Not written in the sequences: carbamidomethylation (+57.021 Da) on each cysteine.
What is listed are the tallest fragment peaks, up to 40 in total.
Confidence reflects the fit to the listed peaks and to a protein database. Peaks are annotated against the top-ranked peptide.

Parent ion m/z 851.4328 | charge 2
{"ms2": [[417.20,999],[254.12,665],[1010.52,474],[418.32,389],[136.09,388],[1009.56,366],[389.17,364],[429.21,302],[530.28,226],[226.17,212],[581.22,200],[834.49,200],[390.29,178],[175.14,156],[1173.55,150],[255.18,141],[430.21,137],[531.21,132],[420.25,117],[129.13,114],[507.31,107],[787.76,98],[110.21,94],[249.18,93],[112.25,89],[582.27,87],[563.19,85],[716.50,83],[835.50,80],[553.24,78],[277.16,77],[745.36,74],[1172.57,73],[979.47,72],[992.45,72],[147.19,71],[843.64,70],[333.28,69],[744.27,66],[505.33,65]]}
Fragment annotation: 417.20 is b4; 254.12 is b3; 418.32 is b4+i; 136.09 is Y immonium; 1009.56 is y10; 389.17 is a4; 429.21 is y4; 530.28 is b5; 226.17 is a3; 129.13 is y1-H2O; 110.21 is H immonium; 1172.57 is y11; 992.45 is y10-NH3; 147.19 is y1; 505.33 is y10^2
Putative IDs:
  (+26)-GGIYLYPSTASHPQGK [35%]
Neutral mass: 1700.851 Da

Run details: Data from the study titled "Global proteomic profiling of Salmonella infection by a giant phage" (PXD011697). The material is from Salmonella phage SPN3US. Experimental condition: material: cells; medium: M9CA medium with glucose. Digestion of the proteins employed trypsin. Recorded on Orbitrap Fusion Lumos. MS2 resolution: low (0.5 m/z tolerance).